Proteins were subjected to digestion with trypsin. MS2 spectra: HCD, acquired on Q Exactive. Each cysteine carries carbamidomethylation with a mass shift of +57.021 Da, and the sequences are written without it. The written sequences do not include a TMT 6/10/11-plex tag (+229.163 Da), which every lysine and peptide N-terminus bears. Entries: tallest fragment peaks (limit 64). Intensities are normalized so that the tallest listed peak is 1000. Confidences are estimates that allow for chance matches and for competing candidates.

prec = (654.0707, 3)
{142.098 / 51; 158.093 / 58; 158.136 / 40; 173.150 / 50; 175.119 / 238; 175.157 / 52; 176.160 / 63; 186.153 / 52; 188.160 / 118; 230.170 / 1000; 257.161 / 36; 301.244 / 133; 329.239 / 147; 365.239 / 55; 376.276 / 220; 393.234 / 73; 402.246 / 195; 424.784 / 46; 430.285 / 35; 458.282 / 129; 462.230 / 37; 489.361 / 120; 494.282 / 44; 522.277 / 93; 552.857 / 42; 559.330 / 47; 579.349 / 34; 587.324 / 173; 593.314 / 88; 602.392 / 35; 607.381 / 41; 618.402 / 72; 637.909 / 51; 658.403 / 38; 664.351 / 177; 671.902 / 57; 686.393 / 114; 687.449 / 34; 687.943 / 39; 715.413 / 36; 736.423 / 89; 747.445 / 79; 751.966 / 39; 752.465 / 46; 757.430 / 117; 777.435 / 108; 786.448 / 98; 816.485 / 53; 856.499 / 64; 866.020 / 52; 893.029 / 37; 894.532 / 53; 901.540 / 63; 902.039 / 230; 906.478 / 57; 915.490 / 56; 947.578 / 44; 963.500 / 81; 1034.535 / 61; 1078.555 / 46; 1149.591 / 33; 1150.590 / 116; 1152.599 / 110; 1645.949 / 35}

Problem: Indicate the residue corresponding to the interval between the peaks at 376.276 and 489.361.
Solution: The match is leucine or isoleucine (L/I): gap 113.085, residue mass 113.084.

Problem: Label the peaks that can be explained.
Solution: y1 +K (376.276) | y2 +I (489.361) | y3 +E (618.402) | y4 +E (747.445) | y5 2+ +K (552.857) | y6 2+ +V (602.392) | y7 2+ +A (637.909) | y8 2+ +V (687.449) | y9 2+ +E (751.966) | y10 2+ +E (816.485) | b1 +V (329.239) | b2 +E (458.282) | b3 +E (587.324) | b4 +V (686.393) | b5 +A (757.430) | b6 +V (856.499) | b7 2+ +K (607.381) | b8 2+ +E (671.902) | b9 2+ +E (736.423) | a1 (301.244) | a2 (430.285) | a3 (559.330) | intact tag (230.170) | y9 2+ iso1 (752.465)

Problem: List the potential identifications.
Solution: VEEVAVKEEIK 0.99
Probably mixed in: YEAALEGAVR, 2+, precursor 654.36. Ions: y1 (175.119) | y4 (402.246) | b2 (522.277) | b3 (593.314) | b4 (664.351) | y7 (715.413) | b5 (777.435) | y8 (786.448) | b6 (906.478) | y9 (915.490) | b7 (963.500) | b8 (1034.535)